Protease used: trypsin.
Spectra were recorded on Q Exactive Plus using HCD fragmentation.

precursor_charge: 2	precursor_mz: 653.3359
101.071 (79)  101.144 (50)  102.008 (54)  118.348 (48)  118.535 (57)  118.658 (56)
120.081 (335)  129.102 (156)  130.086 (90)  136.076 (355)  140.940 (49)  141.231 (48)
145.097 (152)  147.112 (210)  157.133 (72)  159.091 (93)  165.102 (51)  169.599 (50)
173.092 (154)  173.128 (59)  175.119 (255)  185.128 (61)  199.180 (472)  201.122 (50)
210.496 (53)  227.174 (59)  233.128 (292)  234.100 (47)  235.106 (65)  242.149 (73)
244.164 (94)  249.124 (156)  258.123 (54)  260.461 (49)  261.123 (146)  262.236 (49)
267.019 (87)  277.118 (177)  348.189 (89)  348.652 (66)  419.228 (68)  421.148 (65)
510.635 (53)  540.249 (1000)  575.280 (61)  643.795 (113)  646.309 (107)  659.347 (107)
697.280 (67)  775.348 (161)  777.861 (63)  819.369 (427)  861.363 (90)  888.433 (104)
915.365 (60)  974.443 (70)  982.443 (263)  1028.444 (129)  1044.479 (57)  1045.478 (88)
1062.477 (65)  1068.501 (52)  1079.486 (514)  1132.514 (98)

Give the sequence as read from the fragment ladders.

The precursor has m/z 653.3359 and charge 2+, which gives a neutral mass of 1304.657 Da.

y series, read from the C-terminus, beginning at water plus a proton (19.018):
y1 175.119: +156.101 = R
y? 659.347: +484.228 = a stretch of undetermined residues
y? 819.369: +160.022 = C(+57.02)
y? 982.443: +163.074 = Y
y? 1079.486: +97.043 = P
Going from the last y ion to the whole peptide (MH+): 226.18 = a mass that would fit L/I + L/I

These singly charged ions give only part of the sequence: <gap 226.18>PYC[Carbamidomethyl]<gap 484.228>R.

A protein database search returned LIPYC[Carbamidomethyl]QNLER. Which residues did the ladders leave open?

LI weighs 226.168, for the gap of 226.18.
QNLE weighs 484.228, for the gap of 484.228.
Total: 1304.655 Da calculated, 1304.657 Da from the precursor.

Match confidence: confident
Ions assigned: {"101.071": "imm(Q)", "136.076": "imm(Y)", "175.119": "y1", "199.180": "a2", "227.174": "b2", "233.128": "internal-PY-CO", "261.123": "internal-PY", "540.249": "y8++", "659.347": "y5", "819.369": "y6", "982.443": "y7", "1062.477": "y8-NH3", "1079.486": "y8"}